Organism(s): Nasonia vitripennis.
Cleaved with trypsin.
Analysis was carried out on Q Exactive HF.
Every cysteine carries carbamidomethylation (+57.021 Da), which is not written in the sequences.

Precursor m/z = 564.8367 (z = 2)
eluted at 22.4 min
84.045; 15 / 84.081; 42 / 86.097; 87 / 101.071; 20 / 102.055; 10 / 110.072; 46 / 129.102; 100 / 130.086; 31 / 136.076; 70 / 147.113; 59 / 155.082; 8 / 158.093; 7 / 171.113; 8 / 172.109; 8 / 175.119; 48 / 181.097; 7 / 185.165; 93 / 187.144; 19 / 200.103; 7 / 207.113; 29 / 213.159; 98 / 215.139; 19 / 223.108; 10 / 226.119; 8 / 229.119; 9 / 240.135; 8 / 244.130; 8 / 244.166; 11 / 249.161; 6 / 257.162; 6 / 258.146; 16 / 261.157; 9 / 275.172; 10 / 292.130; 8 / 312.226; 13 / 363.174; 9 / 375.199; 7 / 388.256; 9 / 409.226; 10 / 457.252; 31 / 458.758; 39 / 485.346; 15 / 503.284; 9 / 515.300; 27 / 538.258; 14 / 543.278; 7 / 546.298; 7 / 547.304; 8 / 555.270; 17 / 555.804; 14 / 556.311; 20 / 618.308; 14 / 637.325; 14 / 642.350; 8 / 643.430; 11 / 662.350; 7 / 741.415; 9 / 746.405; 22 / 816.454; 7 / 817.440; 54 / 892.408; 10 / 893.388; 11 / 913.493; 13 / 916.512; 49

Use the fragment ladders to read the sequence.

With m/z 564.8367 and charge 2+, the precursor has a neutral mass of 1127.659 Da.

In the y series, reading runs from the C-terminus and begins at water plus a proton (19.018):
y1 147.113: +128.095 = K
y2 275.172: +128.059 = Q
y3 388.256: +113.084 = L/I
y4 503.284: +115.028 = D
y5 618.308: +115.024 = D
y6 746.405: +128.097 = K
y7 817.440: +71.035 = A
y8 916.512: +99.072 = V
The last y ion falls 212.15 short of MH+, which corresponds to a gap that could be L/I + V

Here is the b series, read from the N-terminus and starting from a proton (1.007):
b2 213.159: +212.152 = a gap that could be L/I + V
b3 312.226: +99.067 = V
b ion 741.415: +429.189 = a gap that this step does not resolve
Beyond the last b ion, up to the whole peptide (MH+, less water): 369.24 = a gap that this step does not resolve

What the steps support is [212.152]VAKDDLQK; they leave the rest open. L = Leu or Ile.

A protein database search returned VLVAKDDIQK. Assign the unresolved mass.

212.152 Da is VL, whose residues add up to 212.152.
Calculated mass 1127.655 Da; observed 1127.659 Da.

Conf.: 0.99
Interpreted peaks: 147.113 y1, 275.172 y2, 388.256 y3, 503.284 y4, 618.308 y5, 746.405 y6, 817.440 y7, 409.226 y7++, 916.512 y8, 458.758 y8++, 515.300 y9++, 213.159 b2, 312.226 b3, 741.415 b7, 129.102 y1-H2O, 130.086 y1-NH3, 257.162 y2-H2O, 258.146 y2-NH3, 185.165 a2, 171.113 int VA, 229.119 int DI, 244.130 int KD, 84.045 imm(Q-NH3), 84.081 imm(K-NH3), 86.097 imm(L/I), 101.071 imm(Q)